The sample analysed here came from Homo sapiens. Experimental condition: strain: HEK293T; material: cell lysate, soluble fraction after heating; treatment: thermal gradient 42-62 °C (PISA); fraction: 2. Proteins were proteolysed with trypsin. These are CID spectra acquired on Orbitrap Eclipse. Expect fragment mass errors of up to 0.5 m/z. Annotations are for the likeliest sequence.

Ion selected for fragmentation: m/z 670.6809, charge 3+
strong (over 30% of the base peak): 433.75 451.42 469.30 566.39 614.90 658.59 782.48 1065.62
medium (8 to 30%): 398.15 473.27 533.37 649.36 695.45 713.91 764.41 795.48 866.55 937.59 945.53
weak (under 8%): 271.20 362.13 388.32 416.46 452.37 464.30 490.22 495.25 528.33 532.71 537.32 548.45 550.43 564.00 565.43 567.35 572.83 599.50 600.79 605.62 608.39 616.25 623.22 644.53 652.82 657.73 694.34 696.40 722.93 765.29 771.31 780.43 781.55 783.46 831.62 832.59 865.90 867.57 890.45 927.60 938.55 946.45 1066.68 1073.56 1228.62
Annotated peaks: 433.75 b5(2+); 451.42 y1; 469.30 b6(2+); 473.27 y5(2+); 533.37 b7(2+); 537.32 y6(2+); 548.45 y2-18; 550.43 b2-17; 566.39 y2; 572.83 y7(2+); 608.39 y8(2+); 614.90 b8(2+); 658.59 b9(2+); 695.45 y3; 764.41 y4-18; 765.29 y4-18 isotope; 782.48 y4; 783.46 y4 isotope; 795.48 b4; 866.55 b5; 867.57 b5 isotope; 927.60 y5-18; 937.59 b6; 938.55 b6 isotope; 945.53 y5; 946.45 y5 isotope; 1065.62 b7; 1066.68 b7 isotope; 1073.56 y6; 1228.62 b8
Peptide call: (+304.21)-FN(+0.98)EVAAQYSEDK(+304.21) (confidence 0.98)
Theoretical neutral mass: 2009.0239 Da | Mass error: -1.5 ppm | Source protein: Peptidyl-prolyl cis-trans isomerase NIMA-interacting 4 (PIN4, Q9Y237) | Location: 64-75 | Species: Homo sapiens | Stretches of unproven order: F1-V4